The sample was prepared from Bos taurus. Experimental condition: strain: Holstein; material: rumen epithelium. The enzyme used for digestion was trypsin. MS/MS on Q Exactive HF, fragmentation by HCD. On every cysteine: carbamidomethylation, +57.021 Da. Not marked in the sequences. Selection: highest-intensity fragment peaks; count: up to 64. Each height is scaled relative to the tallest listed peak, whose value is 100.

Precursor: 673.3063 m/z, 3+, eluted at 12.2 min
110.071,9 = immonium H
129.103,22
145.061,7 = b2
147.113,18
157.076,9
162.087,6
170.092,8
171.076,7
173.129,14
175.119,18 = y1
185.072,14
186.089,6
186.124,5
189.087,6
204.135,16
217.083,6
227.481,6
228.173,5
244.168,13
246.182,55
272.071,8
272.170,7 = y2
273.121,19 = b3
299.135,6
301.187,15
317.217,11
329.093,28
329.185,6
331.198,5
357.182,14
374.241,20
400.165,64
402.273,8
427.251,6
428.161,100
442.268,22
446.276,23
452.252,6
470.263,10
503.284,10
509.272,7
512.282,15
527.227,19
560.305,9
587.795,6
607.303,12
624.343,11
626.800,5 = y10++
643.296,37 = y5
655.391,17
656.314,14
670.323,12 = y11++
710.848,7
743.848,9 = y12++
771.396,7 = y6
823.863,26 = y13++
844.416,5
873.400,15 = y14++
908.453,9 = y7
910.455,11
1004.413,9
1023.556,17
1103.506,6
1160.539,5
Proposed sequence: SGQVCFSTQDHKPCNPR
Confidence: 0.99
Could also be: none in contention
Modified residues: only the fixed ones | Mass error: +3.8 ppm | Explained intensity: 19% | Source protein: Protein phosphatase 1B (PPM1B, O62830) | Protein positions: 159-175 | Species: Bos taurus | Order not fixed by the main ion series: S1-G2, T8-D10, P13-N15